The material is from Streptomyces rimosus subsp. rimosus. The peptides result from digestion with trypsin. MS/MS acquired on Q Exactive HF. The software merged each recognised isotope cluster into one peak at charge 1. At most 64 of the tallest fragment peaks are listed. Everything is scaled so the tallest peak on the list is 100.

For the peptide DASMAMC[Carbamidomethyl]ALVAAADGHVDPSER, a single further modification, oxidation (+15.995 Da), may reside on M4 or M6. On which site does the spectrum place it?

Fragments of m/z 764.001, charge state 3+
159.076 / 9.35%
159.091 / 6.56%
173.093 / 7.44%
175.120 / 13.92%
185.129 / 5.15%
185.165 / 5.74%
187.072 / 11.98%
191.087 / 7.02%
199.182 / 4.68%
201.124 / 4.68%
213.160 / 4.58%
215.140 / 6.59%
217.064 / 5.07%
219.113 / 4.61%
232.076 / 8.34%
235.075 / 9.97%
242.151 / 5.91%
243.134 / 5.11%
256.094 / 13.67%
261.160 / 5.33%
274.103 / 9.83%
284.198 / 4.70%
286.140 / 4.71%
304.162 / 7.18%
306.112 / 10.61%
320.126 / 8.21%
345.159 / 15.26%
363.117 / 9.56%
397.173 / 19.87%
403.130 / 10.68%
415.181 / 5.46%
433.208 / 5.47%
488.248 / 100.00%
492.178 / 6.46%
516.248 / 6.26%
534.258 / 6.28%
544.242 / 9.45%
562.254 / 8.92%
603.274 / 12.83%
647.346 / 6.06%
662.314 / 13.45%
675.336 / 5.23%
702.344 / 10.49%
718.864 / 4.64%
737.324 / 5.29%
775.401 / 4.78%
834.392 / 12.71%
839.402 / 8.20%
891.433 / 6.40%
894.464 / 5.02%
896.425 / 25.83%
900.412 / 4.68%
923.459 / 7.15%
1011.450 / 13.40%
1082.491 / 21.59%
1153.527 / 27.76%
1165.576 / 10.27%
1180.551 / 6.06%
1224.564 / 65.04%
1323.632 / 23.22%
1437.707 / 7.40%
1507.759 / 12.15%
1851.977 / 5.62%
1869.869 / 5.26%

Agreement with b5 at 492.178 and y18 at 1869.869 is found for M4 but not for M6. Localized to M4: DASM[Oxidation]AMC[Carbamidomethyl]ALVAAADGHVDPSER.

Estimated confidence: 98%
Matched peaks: a2 (159.076), y1 (175.120), internal AL (185.129), internal LV-CO (185.165), b2 (187.072), internal LV (213.160), internal SM[Oxidation]-H2O (217.064), internal C[Carbamidomethyl]A (232.076), internal SM[Oxidation] (235.075), internal VAA (242.151), b3-H2O (256.094), b3 (274.103), internal ALV (284.198), y2 (304.162), internal ASM[Oxidation] (306.112), internal C[Carbamidomethyl]AL (345.159), internal AMC[Carbamidomethyl] (363.117), b4-H2O (403.130), y4 (488.248), b5 (492.178), y5 (603.274), y13 2+ (662.314), y6 (702.344), y14 2+ (718.864), y16 2+ (834.392), y7 (839.402), y8 (896.425), y9 (1011.450), y10 (1082.491), y11 (1153.527), y12 (1224.564), y13 (1323.632), y15 (1507.759), y18 (1869.869)